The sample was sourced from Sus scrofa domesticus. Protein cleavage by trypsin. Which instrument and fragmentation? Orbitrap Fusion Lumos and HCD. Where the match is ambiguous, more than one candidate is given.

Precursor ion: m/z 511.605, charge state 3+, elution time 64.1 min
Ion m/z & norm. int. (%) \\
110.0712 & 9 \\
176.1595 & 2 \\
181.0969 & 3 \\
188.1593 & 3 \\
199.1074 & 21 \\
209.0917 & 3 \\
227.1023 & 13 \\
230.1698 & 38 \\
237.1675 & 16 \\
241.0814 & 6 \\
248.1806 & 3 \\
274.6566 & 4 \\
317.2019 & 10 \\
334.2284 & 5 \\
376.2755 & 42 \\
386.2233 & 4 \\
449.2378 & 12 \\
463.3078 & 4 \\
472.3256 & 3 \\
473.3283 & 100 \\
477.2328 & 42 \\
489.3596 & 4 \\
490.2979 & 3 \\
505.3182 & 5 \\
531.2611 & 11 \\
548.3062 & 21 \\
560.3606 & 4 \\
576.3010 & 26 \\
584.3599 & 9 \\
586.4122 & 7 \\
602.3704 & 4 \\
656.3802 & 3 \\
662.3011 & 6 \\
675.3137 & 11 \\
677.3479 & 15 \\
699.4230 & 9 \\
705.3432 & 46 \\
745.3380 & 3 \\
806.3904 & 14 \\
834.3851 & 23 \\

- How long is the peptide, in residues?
  9 residues in total.

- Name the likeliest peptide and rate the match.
  [TMT6plex]-SC[Carbamidomethyl]VEEPEPK[TMT6plex]
Conf.: almost certain
Runners-up: none close

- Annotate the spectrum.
  y1 376.2755; y2 473.3283; y2 2+ 237.1675; y3 602.3704; y4 699.4230; b1 317.2019; b2 477.2328; b3 576.3010; b4 705.3432; b5 834.3851; y3-H2O 584.3599; a2 449.2378; a3 548.3062; a4 677.3479; a5 806.3904; int(EP-CO) 199.1074; int(EP-H2O) 209.0917; int(EP) 227.1023; tag ion 230.1698

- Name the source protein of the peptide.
  Hepatoma-derived growth factor (HDGF, A0A0B8RSU5), residues 107 to 115.

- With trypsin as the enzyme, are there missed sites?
  Zero missed sites.

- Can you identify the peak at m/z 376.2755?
  m/z 376.2755 is assigned as y1, that is, the last residue (K), charge 1+.

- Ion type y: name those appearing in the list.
  y1, y2, y3 and y4.